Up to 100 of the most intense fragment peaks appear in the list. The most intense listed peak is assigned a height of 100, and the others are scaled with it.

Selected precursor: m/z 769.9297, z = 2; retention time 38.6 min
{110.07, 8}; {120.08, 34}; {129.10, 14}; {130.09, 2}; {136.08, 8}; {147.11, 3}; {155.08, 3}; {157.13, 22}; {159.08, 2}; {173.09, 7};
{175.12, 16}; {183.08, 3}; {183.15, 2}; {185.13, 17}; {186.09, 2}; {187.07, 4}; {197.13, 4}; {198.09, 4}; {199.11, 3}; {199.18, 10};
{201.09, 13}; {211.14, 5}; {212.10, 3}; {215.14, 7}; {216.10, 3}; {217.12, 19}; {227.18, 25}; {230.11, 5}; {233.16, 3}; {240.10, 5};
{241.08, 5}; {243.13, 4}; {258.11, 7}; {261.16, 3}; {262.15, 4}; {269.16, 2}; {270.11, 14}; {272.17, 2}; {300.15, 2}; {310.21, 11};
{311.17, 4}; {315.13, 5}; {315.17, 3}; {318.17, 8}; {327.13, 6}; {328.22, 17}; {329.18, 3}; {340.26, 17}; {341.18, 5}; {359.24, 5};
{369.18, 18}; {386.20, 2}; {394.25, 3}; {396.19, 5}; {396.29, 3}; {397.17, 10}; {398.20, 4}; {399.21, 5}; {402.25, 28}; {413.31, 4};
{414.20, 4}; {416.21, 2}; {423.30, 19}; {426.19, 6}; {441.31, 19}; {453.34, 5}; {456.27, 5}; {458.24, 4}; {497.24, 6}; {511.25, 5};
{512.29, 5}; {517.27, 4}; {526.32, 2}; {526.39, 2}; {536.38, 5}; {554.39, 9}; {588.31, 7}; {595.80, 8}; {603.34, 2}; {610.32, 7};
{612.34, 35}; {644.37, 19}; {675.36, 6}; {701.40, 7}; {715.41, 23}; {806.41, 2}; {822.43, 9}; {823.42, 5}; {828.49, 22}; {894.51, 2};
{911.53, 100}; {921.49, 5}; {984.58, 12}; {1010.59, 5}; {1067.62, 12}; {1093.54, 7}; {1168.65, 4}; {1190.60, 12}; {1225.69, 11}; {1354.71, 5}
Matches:
  ALEGTGVPLIADGGIR | confident
Mods: none
Precursor mass error: -1.0 ppm
Explained intensity: 34%
Neutral mass: 1537.845 Da
Explained peaks:
  175.12 y1
  402.25 y4
  517.27 y5
  588.31 y6
  701.40 y7
  911.53 y9
  456.27 y9++
  1010.59 y10
  1067.62 y11
  1168.65 y12
  1225.69 y13
  1354.71 y14
  185.13 b2
  894.51 y9-NH3
  511.25 b6-H2O
  610.32 b7-H2O
  157.13 a2
  198.09 int. GTG-H2O
  216.10 int. GTG
  300.15 int. LEG
  310.21 int. VPL
  315.17 int. GTGV
  423.30 int. VPLI
Probably mixed in: EAFPGDVFYLHSR (2+, m/z 769.38): b2 201.09, y2 262.15, y3 399.21, y4 512.29, y5 675.36, y7 921.49, y9 1093.54, y10 1190.60

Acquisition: Protease used: trypsin. The instrument was Q Exactive.